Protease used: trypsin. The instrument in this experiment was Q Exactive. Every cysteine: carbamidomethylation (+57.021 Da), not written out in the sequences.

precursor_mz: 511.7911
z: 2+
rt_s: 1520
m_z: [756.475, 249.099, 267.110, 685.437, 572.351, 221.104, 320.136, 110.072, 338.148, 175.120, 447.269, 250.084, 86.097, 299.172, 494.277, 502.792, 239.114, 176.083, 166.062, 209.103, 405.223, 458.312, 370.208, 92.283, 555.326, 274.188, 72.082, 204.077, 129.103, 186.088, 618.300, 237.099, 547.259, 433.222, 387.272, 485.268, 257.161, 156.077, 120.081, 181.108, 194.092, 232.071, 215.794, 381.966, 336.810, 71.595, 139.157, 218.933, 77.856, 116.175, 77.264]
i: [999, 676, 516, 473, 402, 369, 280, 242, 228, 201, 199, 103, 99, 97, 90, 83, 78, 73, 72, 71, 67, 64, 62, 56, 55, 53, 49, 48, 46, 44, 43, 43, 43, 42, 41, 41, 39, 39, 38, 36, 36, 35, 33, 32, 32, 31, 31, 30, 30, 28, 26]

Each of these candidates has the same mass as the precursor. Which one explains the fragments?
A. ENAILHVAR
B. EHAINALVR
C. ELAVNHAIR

The peptide is EHAINALVR (B).

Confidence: 0.99
Peak assignments: 175.12 [y1 +R], 274.19 [y2 +V], 387.27 [y3 +L], 458.31 [y4 +A], 572.35 [y5 +N], 685.44 [y6 +I], 756.48 [y7 +A], 447.27 [y8^2+ +H], 267.11 [b2 +EH], 338.15 [b3 +A], 257.16 [y2-NH3], 555.33 [y5-NH3], 249.10 [b2-H2O], 320.14 [b3-H2O], 433.22 [b4-H2O], 547.26 [b5-H2O], 618.30 [b6-H2O], 239.11 [a2], 502.79 [precursor-H2O^2+], 181.11 [int HA-CO], 186.09 [int NA], 209.10 [int HA], 299.17 [int AIN], 370.21 [int AINA], 72.08 [immonium V], 86.10 [immonium L/I], 110.07 [immonium H]